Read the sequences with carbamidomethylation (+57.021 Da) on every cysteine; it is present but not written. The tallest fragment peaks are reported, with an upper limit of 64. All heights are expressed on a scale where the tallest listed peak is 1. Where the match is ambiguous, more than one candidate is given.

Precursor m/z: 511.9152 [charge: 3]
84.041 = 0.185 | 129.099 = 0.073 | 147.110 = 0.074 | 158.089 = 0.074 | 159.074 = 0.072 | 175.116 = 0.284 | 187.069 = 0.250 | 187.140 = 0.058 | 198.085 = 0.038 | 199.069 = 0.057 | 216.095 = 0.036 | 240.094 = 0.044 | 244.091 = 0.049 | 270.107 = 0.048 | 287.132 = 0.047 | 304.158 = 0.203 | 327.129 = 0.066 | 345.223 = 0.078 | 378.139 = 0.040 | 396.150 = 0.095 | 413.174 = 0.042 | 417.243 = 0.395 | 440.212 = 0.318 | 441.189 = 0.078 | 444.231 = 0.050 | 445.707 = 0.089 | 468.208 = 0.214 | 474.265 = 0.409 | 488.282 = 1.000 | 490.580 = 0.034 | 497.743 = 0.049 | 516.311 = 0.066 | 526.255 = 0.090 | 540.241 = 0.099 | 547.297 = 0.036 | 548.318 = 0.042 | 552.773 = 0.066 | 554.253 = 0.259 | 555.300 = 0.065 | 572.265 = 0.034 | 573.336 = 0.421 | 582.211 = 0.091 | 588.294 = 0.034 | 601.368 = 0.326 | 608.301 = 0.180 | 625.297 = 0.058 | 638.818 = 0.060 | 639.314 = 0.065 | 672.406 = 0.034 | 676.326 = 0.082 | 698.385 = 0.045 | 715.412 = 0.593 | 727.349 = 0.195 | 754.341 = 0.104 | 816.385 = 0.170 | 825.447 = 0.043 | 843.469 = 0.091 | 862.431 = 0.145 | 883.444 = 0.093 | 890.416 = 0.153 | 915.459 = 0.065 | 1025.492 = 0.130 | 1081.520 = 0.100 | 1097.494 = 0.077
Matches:
#1 EQTATIYGDGSHVR	90%
Calculated mass: 1532.7219 Da | Share of listed intensity explained: 13% | Cleavages seen: 7 of 13 | Measured neutral mass: 1532.724 Da
Peak identities:
y1 175.12
b2-H2O 240.09
b4-NH3 413.17
y8^2 445.71
y10^2 552.77
y5 555.30
y11^2 588.29
y12^2 638.82
y12^2 iso1 639.31
y7 727.35
y8 890.42

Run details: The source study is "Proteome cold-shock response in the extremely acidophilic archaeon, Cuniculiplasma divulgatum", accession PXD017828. The sample is from Cuniculiplasma divulgatum. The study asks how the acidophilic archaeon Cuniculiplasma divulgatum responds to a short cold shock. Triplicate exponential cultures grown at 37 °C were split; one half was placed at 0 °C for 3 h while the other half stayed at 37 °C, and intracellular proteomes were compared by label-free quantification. Sample details: strain: S5 (JCM 30642T); material: cells; medium: modified DSMZ medium 88. Proteins were proteolysed with trypsin.